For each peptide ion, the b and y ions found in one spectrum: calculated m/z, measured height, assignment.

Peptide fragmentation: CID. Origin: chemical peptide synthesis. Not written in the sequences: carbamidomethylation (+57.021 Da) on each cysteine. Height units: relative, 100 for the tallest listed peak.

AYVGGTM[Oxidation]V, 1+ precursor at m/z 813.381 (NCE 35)
265.122/7 = y2;
366.169/11 = y3;
391.198/1 = b4;
423.191/8 = y4;
448.219/2 = b5;
480.212/57 = y5;
549.267/21 = b6;
579.281/100 = y6;
696.302/44 = b7;
742.344/2 = y7

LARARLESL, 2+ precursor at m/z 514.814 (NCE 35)
219.134/3 = y2;
284.688/5 = b5(2+);
341.230/3 = b3;
405.751/21 = b7(2+);
422.754/1 = y7(2+);
449.267/8 = b8(2+);
458.272/100 = y8(2+);
688.399/5 = y6

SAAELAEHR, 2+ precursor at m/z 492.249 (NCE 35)
159.076/14 = b2;
175.119/24 = y1;
230.114/17 = b3;
256.632/3 = y4(2+);
312.178/36 = y2;
313.174/11 = y5(2+);
359.156/25 = b4;
377.696/14 = y6(2+);
405.193/5 = b8(2+);
413.214/84 = y7(2+);
441.220/49 = y3;
448.733/19 = y8(2+);
472.240/25 = b5;
512.258/100 = y4;
543.277/8 = b6;
625.342/76 = y5;
672.320/5 = b7;
754.384/29 = y6;
809.379/14 = b8;
825.421/24 = y7

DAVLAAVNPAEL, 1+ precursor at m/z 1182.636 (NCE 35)
429.234/5 = y4;
470.261/5 = b5;
541.298/21 = b6;
543.277/14 = y5;
640.366/41 = b7;
642.346/5 = y6;
713.383/6 = y7;
754.409/49 = b8;
784.420/7 = y8;
851.462/4 = b9;
897.504/9 = y9;
922.499/13 = b10;
996.572/2 = y10;
1051.542/100 = b11

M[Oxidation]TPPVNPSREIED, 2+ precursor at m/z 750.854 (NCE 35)
542.264/2 = b5;
563.271/3 = b10(2+);
619.814/12 = b11(2+);
626.812/100 = y11(2+);
656.307/4 = b6;
661.315/2 = y5;
684.335/19 = b12(2+);
845.400/10 = y7;
959.443/7 = y8;
1125.536/1 = b10;
1155.564/2 = y10;
1238.620/7 = b11;
1252.617/9 = y11